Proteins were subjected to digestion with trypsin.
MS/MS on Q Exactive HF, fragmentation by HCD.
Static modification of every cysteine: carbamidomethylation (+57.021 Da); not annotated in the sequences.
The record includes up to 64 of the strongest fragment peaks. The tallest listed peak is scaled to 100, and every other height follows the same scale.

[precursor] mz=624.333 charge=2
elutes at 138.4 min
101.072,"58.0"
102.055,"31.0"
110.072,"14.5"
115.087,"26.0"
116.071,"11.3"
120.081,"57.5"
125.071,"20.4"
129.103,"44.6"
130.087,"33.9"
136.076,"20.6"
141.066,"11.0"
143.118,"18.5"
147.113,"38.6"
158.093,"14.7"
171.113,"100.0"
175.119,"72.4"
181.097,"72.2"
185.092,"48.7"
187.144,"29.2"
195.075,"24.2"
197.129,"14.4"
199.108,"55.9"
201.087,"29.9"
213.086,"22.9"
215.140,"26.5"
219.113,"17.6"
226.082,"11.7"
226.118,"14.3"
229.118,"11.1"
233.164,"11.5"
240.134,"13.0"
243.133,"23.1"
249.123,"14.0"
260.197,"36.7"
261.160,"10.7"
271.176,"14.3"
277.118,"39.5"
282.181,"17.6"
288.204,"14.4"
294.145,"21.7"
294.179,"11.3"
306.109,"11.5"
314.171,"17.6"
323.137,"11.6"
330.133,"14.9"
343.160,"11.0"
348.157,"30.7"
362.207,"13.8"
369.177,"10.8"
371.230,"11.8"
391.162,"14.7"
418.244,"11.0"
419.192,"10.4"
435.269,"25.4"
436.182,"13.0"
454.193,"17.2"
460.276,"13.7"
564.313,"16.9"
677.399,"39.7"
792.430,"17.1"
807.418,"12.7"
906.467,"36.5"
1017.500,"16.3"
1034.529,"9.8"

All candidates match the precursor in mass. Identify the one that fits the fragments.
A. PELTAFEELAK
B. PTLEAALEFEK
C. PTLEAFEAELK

Candidate C. Number of matched b and y ions: 3 for A, 3 for B and 5 for C.

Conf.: confident
Annotated peaks:
- 102.06: imm. E
- 120.08: imm. F
- 129.10: y1-H2O
- 130.09: y1-NH3
- 147.11: y1
- 171.11: a2
- 181.10: b2-H2O
- 199.11: b2
- 260.20: y2
- 294.18: b3-H2O
- 314.17: internal-LEA
- 348.16: internal-EAF
- 371.23: y3-H2O
- 419.19: internal-AFEA
- 460.28: y4
- 807.42: y7